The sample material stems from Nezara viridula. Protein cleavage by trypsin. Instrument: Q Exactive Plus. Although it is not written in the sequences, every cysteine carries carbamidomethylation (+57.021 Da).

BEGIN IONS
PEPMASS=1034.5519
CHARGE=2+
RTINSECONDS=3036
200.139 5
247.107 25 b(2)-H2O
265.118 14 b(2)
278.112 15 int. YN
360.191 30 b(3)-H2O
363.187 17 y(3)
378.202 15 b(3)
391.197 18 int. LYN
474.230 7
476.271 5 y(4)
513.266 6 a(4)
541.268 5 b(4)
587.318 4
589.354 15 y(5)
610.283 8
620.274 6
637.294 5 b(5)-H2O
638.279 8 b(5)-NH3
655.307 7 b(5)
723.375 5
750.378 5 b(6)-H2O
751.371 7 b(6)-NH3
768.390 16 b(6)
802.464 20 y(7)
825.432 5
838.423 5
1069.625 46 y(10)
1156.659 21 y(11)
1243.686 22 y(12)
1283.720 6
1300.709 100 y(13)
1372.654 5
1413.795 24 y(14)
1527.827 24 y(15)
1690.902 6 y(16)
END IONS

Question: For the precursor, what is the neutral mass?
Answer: 2067.089 Da. Working: subtract the proton mass 1.00728 from the m/z, then multiply by 2.

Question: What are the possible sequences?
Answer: YTLYNIGSSPAVNVLLTDK
Posterior probability: 99%

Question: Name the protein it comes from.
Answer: Translocon-associated protein subunit beta (NEZAVI_LOCUS15400, A0A9P0MUL6), residues 50 to 68.

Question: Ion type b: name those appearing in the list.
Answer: b2, b3, b4, b5 and b6.

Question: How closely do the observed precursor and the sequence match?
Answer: Calculated m/z: 1034.5517; error: +0.2 ppm.

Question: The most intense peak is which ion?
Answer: For m/z 1300.709, the assignment is y(13): the last 13 residues (GSSPAVNVLLTDK), charge 1+.